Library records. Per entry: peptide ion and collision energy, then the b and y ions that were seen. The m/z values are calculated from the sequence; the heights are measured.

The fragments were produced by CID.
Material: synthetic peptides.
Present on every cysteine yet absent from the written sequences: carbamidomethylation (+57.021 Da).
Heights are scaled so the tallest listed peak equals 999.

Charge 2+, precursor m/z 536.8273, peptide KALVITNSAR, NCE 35
175.119(70) y1
200.139(60) b2
246.156(20) y2
313.223(80) b3
331.185(10) y6++
333.188(30) y3
380.719(10) y7++
412.292(290) b4
414.253(10) b8++
437.261(20) y8++
447.231(110) y4
472.780(20) y9++
525.376(160) b5
548.279(500) y5
626.424(50) b6
661.363(999) y6
740.466(20) b7
760.431(539) y7
827.499(10) b8
873.515(559) y8
898.536(40) b9
944.552(589) y9

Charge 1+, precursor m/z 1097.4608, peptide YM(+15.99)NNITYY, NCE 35
425.149(22) b3
446.192(22) y3
539.192(90) b4
652.276(606) b5
673.319(34) y5
753.324(236) b6
787.362(45) y6
916.387(999) b7

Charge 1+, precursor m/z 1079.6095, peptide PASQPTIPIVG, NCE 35
384.188(150) b4
385.245(80) y4
481.241(20) b5
498.329(20) y5
582.288(50) b6
695.372(999) b7
696.429(270) y7
792.425(20) b8
824.488(20) y8
905.509(130) b9
1004.578(400) b10

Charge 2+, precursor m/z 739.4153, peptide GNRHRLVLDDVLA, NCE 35
328.173(30) b3
417.234(20) y4
465.232(20) b4
473.788(50) b8++
531.302(749) b9++
588.815(999) b10++
621.333(30) b5
638.349(50) b11++
653.883(20) y11++
694.891(90) b12++
710.905(20) y12++
1150.658(50) y10

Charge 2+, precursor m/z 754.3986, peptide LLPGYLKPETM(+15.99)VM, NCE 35
544.313(20) b5
630.339(20) b11++
641.315(999) y11++
657.397(40) b6
679.873(80) b12++
697.857(20) y12++
723.305(60) y6
785.492(20) b7
851.400(40) y7
964.484(30) y8
1281.622(30) y11

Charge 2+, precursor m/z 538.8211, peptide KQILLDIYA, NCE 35
253.118(370) y2
356.224(10) b6++
366.202(40) y3
370.245(60) b3
412.766(110) b7++
481.229(340) y4
483.329(120) b4
494.297(999) b8++
594.313(70) y5
596.413(440) b5
707.397(60) y6
711.440(110) b6
820.482(10) y7
824.524(959) b7
987.587(70) b8

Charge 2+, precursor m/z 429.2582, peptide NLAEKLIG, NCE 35
189.123(40) y2
228.134(420) b2
299.171(120) b3
335.200(20) b6++
372.237(50) y7++
391.742(430) b7++
556.309(20) b5
559.345(210) y5
630.382(999) y6
669.393(200) b6
782.477(20) b7